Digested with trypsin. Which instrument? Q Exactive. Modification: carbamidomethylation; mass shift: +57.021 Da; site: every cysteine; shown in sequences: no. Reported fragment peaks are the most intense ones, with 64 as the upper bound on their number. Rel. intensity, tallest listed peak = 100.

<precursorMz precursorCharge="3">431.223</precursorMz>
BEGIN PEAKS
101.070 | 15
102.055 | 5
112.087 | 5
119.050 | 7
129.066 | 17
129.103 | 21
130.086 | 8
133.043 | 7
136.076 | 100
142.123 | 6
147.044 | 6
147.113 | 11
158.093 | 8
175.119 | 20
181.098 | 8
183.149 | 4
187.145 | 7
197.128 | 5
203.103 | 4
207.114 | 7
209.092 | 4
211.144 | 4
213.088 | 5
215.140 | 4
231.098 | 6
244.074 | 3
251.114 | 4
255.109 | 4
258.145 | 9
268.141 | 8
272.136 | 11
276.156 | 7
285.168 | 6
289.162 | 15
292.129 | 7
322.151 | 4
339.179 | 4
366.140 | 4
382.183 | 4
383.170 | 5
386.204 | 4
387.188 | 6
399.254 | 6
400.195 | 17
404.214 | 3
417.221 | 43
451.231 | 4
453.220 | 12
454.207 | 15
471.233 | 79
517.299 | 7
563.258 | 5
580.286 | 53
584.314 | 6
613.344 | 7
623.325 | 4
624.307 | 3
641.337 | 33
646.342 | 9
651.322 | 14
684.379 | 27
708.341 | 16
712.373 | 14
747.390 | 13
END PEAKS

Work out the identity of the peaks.
* 175.119 = y1 +R
* 289.162 = y2 +N
* 417.221 = y3 +Q
* 580.286 = y4 +Y
* 651.322 = y5 +A
* 708.341 = y6 +G
* 285.168 = b2 +QR
* 471.233 = b4 +AD
* 584.314 = b5 +L
* 641.337 = b6 +G
* 712.373 = b7 +A
* 158.093 = y1-17
* 272.136 = y2-17
* 400.195 = y3-17
* 563.258 = y4-17
* 268.141 = b2-17
* 339.179 = b3-17
* 453.220 = b4-18
* 454.207 = b4-17
* 623.325 = b6-18
* 624.307 = b6-17
* 101.070 = a1
* 613.344 = a6
* 684.379 = a7
* 129.066 = internal GA
* 292.129 = internal YQ
* 112.087 = imm(R-17)
* 136.076 = imm(Y)

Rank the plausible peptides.
QRADLGAYQNR (high)

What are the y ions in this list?
y1, y2, y3, y4, y5 and y6.

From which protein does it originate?
Flagellar filament 33 kDa core protein (P21989, Treponema phagedenis), residues 213 to 223 (not unique: other genes encoding it, 16).